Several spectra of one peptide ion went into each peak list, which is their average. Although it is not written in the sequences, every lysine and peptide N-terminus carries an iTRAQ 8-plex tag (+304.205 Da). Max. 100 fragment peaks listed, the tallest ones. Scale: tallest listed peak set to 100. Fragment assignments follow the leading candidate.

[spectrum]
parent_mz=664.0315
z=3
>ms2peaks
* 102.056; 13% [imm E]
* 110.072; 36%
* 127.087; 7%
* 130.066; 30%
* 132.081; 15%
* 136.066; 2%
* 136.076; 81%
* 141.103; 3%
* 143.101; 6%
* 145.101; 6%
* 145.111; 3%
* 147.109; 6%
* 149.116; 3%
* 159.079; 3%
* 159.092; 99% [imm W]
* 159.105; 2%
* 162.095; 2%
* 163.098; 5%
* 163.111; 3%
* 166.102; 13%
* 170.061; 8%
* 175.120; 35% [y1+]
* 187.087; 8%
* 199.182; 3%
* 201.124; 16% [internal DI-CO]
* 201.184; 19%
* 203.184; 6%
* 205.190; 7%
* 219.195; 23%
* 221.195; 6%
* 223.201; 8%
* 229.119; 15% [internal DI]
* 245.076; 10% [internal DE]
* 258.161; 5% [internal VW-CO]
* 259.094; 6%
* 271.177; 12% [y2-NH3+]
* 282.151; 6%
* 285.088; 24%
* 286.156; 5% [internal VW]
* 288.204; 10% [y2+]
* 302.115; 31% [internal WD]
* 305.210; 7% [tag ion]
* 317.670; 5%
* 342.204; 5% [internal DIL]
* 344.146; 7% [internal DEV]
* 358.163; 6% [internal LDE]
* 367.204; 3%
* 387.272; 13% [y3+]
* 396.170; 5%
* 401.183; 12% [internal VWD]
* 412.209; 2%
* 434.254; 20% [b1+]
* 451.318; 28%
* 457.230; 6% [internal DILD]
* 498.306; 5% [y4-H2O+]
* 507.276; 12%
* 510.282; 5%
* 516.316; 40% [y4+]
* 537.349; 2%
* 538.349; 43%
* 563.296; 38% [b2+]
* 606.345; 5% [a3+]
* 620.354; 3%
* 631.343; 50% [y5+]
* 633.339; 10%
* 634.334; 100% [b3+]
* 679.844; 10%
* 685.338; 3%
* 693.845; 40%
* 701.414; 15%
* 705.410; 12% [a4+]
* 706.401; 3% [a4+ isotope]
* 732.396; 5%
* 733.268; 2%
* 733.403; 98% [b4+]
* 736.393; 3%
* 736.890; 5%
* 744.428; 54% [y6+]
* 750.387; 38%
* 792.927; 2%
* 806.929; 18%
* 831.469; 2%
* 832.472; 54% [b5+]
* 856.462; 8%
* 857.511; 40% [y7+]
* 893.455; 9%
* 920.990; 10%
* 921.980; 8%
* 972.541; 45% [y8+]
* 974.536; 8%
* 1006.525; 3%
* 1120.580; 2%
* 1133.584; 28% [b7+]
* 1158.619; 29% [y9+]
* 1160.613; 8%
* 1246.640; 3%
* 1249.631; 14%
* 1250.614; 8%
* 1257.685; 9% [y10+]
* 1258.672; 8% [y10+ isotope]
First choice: EEAVVWDILDEVIR
Probability correct: 0.99
Runners-up: none
Modified residues: only the fixed ones | Molecular formula: C83[13C]7H144N21[15N]O28 | Matched intensity: 58% | Bond coverage: 13 of 13 | Source protein: DNA-directed RNA polymerase subunit beta' (rpoC, P0A8T7) | Species: Escherichia coli | Residues the ladder does not order: none

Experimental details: Species sampled: Escherichia coli. Peptides were fragmented with HCD.